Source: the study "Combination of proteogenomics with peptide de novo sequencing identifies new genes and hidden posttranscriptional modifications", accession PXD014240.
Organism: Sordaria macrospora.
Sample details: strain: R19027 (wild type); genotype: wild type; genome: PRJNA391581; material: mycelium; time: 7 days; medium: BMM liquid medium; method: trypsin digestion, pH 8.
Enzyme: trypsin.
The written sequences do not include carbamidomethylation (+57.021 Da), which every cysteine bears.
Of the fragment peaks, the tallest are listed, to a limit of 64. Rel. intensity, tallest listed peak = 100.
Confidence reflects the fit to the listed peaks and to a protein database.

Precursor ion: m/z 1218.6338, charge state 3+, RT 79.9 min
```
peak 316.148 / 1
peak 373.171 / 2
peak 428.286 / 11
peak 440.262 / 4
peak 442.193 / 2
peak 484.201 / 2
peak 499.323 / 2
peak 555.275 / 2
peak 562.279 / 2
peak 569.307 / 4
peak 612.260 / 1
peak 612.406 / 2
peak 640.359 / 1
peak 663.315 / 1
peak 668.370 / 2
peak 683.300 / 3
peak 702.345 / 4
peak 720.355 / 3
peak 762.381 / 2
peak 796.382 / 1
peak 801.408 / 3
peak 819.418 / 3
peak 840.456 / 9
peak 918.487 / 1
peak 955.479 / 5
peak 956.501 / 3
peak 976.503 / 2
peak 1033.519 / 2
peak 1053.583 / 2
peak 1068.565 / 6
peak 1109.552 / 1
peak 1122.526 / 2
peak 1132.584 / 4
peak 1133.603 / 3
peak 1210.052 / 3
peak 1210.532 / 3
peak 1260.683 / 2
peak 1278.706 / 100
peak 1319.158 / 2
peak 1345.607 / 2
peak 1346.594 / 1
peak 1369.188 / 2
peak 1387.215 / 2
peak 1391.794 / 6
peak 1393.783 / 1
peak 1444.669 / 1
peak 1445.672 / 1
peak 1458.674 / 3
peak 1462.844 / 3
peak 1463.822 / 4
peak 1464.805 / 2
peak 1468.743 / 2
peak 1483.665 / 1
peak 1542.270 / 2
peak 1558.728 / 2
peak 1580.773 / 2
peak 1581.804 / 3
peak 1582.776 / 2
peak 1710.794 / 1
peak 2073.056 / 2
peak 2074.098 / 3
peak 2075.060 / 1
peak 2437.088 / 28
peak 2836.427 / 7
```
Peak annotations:
440.262 → y4
569.307 → y5
668.370 → y6
840.456 → y8
955.479 → y9
1068.565 → y10
1278.706 → y12
1391.794 → y13
1462.844 → y14
2074.098 → y19
373.171 → b4
720.355 → b7
819.418 → b8
918.487 → b9
1580.773 → b15
1260.683 → y12-H2O
442.193 → b5-H2O
555.275 → b6-H2O
702.345 → b7-H2O
801.408 → b8-H2O
316.148 → internal-SID
484.201 → internal-QPEE
612.260 → internal-PEEQQ
683.300 → internal-PEEQQA
Peptide candidates:
- GSIDSLFVVTTM(ox)GKQPEEQQAIPLIDTAVEHGVK (prob. 90%)
Modified residues: oxidation on M12
Share of listed intensity explained: 59%
Residues the ladder does not order: G1-D4, S5-F7, T10-Q15, P16-Q20, P23-L24, T27-A28, H31-K34